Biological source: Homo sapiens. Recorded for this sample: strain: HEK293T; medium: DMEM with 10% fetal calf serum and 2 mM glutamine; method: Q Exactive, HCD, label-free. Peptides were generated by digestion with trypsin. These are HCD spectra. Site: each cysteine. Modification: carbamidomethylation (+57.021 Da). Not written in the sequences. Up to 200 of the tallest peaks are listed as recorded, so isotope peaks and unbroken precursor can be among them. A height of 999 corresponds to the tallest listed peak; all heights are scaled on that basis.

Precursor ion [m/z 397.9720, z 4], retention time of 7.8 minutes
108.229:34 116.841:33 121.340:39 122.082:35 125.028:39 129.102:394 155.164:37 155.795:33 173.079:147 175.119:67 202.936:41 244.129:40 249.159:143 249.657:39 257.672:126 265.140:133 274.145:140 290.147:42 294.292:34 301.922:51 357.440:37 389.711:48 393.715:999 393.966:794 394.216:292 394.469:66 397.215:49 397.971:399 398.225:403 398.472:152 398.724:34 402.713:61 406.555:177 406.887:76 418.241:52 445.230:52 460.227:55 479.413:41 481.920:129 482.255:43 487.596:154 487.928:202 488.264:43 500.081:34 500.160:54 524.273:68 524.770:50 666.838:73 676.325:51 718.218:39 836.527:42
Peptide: KKDAVKDKEEKDR [0.99]
Mods: none
Elemental formula: C66H117N21O24
Precursor mass error: +0.5 ppm
Share of listed intensity explained: 78%
Source protein: Forkhead box protein C1 (FOXC1, Q12948)
Species: Homo sapiens
Identified fragments:
175.12,y_1
290.15,y_2
418.24,y_3
274.15,y_4^2
676.33,y_5
402.71,y_6^2
460.23,y_7^2
524.27,y_8^2
406.56,y_10^3
666.84,y_11^2
487.60,y_12^3
129.10,b_2^2
265.14,y_4-18^2
393.72,prec-17^4
397.97,prec^4
244.13,internal KD
393.97,prec-17^4 M+1
394.22,prec-17^4 M+2
394.47,prec-17^4 M+3
398.23,prec^4 M+1
398.47,prec^4 M+2
398.72,prec^4 M+3
406.89,y_10^3 M+1
487.93,y_12^3 M+1
488.26,y_12^3 M+2
524.77,y_8^2 M+1